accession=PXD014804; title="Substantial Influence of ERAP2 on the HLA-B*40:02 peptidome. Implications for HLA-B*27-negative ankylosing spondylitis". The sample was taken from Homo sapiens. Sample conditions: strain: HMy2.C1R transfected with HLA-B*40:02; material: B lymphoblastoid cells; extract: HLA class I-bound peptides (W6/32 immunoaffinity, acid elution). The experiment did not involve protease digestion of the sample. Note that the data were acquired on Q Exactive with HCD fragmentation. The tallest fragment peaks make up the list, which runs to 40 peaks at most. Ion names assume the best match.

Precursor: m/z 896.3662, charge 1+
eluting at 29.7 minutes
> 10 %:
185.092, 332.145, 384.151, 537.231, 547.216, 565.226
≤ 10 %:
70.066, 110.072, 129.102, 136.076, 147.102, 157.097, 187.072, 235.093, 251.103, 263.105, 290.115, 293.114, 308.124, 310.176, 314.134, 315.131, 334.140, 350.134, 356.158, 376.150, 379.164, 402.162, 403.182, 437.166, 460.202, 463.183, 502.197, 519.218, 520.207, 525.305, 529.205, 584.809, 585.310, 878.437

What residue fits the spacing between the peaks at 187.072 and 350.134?
It works out to 163.062, which fits tyrosine (Y) (residue mass 163.063).

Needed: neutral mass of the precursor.
895.359 Da; that is (m/z − 1.00728) times 1.

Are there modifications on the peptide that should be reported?
None.

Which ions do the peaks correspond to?
P immonium at 70.066 | Y immonium at 136.076 | PS-28 internal at 157.097 | PS internal at 185.092 | b2 at 187.072 | y2 at 235.093 | YS internal at 251.103 | YSG-18 internal at 290.115 | EY internal at 293.114 | YSG internal at 308.124 | y3-18 at 314.134 | y3 at 332.145 | b3 at 350.134 | YSGA internal at 379.164 | y4 at 403.182 | b4 at 437.166 | y5 at 460.202 | a6 at 537.231 | b6-18 at 547.216 | b6 at 565.226

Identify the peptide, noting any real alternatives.
GEYSGAPSE
Probability: 0.99
Other candidates: n/a

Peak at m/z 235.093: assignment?
m/z: 235.093 | Ion: y2 | Description: the last 2 residues (SE), charge 1+

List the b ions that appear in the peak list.
b2, b3, b4 and b6.